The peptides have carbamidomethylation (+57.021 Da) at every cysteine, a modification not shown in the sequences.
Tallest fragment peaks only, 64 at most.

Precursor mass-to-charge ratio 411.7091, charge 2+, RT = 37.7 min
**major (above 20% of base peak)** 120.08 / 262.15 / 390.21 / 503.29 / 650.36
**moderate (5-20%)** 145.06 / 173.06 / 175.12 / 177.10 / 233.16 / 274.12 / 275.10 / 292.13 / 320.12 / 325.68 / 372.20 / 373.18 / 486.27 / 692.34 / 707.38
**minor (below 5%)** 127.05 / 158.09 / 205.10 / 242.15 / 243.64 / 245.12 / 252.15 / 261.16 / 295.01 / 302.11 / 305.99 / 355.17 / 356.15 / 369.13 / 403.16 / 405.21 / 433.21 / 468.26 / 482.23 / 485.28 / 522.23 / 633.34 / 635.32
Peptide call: N(deam)GFLQSR (confident, 99%)
PTMs: deamidation on N1
Explained intensity: 91%
From protein: Vasculin-like protein 1 (GPBP1L1, Q9HC44)
Protein positions: 433-439
Taxon: Homo sapiens
Measured neutral mass: 821.404 Da
Order not shown by the fragments: none
Labelled peaks:
503.29  y4
390.21  y3
120.08  imm(F)
650.36  y5
262.15  y2
320.12  b3
707.38  y6
233.16  FL-28 internal
292.13  a3
173.06  b2
145.06  a2
175.12  y1
373.18  y3-17
372.20  y3-18
177.10  GF-28 internal
486.27  y4-17
325.68  y5^2
261.16  FL internal
252.15  y4^2
405.21  a4
245.12  y2-17
242.15  LQ internal
205.10  GF internal
158.09  y1-17
433.21  b4
302.11  b3-18
485.28  y4-18
243.64  y4-17^2
633.34  y5-17

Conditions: The sample derives from Homo sapiens. The protein sample was treated with trypsin for digestion. Tandem mass spectra were obtained by HCD.